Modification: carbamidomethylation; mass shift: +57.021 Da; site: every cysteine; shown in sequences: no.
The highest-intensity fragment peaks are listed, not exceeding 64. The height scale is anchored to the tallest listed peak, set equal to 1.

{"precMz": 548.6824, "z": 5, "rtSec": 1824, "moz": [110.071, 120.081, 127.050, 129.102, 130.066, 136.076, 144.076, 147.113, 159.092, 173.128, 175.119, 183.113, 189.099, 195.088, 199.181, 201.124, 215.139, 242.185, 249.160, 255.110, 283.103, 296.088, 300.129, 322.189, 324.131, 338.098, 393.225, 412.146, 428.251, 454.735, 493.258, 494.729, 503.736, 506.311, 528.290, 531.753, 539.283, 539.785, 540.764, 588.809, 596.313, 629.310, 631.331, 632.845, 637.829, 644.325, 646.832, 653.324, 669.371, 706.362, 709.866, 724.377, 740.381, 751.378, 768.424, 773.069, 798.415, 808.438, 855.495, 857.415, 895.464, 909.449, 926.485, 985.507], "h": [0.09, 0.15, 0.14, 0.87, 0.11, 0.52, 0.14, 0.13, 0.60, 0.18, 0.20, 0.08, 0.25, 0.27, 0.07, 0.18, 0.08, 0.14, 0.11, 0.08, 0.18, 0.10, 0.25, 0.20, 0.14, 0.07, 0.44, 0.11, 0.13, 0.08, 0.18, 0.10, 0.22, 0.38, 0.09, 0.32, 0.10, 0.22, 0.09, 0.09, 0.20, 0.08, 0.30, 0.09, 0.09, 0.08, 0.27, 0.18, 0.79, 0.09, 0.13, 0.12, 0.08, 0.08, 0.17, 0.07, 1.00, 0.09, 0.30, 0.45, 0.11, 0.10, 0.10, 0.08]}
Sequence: GHEVTVLRPSDTWYIKPESPHYK, good, 90%
Formula: C126H187N33O36; Calculated mass: 2738.3816 Da; Explained intensity: 32%; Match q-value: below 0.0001; Precursor neutral mass: 2738.376 Da; Residues the ladder does not order: G1-H2, T5-V6, L7-D11, W13-I15, P17-Y22
Peak identities: imm H 110.071; y(1)-H2O 129.102; imm Y 136.076; y(1) 147.113; imm W 159.092; b(2) 195.088; b(3) 324.131; y(8)^2+ 493.258; b(11)^2+ 596.313; b(12)-H2O^2+ 637.829; b(12)^2+ 646.832; y(17)^3+ 706.362; y(11)^2+ 724.377; y(19)^3+ 773.069; y(7) 857.415; y(8) 985.507

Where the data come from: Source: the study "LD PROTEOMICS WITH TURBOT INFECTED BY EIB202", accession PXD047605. Sample from Scophthalmus maximus. Sample details: material: liver lipid droplets; time: 48 hours post-injection; treatment: PBS injection (control). Cleaved with trypsin. Instrument: Q Exactive HF, HCD.